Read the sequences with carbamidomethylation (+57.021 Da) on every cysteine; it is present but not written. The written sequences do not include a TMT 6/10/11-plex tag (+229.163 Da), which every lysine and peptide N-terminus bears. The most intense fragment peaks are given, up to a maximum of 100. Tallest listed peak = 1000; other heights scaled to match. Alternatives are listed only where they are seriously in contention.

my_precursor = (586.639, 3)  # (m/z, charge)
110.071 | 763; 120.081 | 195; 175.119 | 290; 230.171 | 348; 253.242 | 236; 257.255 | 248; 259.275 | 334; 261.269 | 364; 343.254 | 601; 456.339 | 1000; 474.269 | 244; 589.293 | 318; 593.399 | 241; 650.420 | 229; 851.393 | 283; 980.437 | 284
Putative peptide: IIHGQEFDDEAVR
Estimated confidence: 0.99
Mods: only the fixed ones; Intensity explained: 80%; Backbone bonds with an ion: 9 of 12; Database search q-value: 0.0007; Source protein: Guanine nucleotide-binding protein subunit alpha-12 (MGAL_10B068275, A0A8B6F720); Observed mass: 1756.895 Da
Identified fragments: 456.34 -> b_2, 110.07 -> imm(H), 343.25 -> b_1, 230.17 -> tag ion, 589.29 -> y_5, 175.12 -> y_1, 980.44 -> y_8, 851.39 -> y_7, 474.27 -> y_4, 593.40 -> b_3, 650.42 -> b_4, 120.08 -> imm(F)

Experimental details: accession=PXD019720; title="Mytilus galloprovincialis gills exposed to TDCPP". Derived from Mytilus galloprovincialis. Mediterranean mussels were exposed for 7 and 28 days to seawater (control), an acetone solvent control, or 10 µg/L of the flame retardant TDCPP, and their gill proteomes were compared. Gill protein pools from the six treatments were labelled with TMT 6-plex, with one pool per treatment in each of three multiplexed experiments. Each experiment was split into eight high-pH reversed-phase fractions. Experimental condition: run type: fraction series; material: gills; mixed conditions: control, solvent control (acetone) and TDCPP 10 µg/L at 7 and 28 days; extract: high pH reversed-phase peptide fraction; fraction: fraction 1. The digest was prepared with trypsin. These spectra were measured on LTQ Orbitrap Elite.